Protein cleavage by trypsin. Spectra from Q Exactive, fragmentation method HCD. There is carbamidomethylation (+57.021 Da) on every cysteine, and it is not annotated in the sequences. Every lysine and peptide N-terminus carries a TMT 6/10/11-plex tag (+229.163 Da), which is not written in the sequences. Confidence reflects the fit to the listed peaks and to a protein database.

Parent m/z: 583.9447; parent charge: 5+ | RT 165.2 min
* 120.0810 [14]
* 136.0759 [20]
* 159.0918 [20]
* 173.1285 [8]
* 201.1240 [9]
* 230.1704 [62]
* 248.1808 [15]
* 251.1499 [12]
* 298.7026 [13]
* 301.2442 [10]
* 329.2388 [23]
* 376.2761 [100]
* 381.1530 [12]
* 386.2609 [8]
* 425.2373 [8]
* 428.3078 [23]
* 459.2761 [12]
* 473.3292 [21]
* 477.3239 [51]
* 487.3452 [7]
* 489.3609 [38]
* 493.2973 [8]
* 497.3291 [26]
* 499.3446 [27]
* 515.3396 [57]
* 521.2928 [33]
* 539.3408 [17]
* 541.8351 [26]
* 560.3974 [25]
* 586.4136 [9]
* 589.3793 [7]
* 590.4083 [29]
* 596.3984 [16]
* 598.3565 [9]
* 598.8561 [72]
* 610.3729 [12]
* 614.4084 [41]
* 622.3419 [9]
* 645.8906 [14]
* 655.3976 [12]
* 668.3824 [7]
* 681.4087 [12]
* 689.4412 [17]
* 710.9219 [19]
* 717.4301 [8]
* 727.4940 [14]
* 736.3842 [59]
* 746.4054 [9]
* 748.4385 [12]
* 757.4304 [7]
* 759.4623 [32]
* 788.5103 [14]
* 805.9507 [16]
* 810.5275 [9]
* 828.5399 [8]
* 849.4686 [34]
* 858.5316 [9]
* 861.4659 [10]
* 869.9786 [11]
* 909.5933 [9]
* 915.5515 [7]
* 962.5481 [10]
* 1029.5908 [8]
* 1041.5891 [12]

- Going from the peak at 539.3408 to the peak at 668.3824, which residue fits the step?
  It works out to 129.0416, which fits glutamate (E) (residue mass 129.0426).

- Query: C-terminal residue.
  K, lysine.

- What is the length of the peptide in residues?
  Number of residues: 19.

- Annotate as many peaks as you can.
  Imm-Y: 136.0759
Imm-W: 159.0918
int. TV-CO: 173.1285
int. TV: 201.1240
intact tag: 230.1704
int. LH: 251.1499
a1: 301.2442
b1: 329.2388
y1: 376.2761
int. HQD: 381.1530
b2: 428.3078
a3: 487.3452
b3-H2O: 497.3291
b3: 515.3396
y2: 539.3408
y5²⁺: 541.8351
a4: 586.4136
b9²⁺: 589.3793
b4-H2O: 596.3984
y6²⁺: 598.8561
b4: 614.4084
y7²⁺: 655.3976
y3: 668.3824
b11²⁺: 710.9219
b5: 727.4940
y8²⁺: 748.4385
y9²⁺: 805.9507
b6-H2O: 810.5275
b6: 828.5399
y10-NH3²⁺: 861.4659
y10²⁺: 869.9786
b7-H2O: 909.5933

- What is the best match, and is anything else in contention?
  1) VVSVLTVLHQDWLNGKEYK (0.99)

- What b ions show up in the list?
  b1, b2, b3, b4, b5, b6, b9 and b11.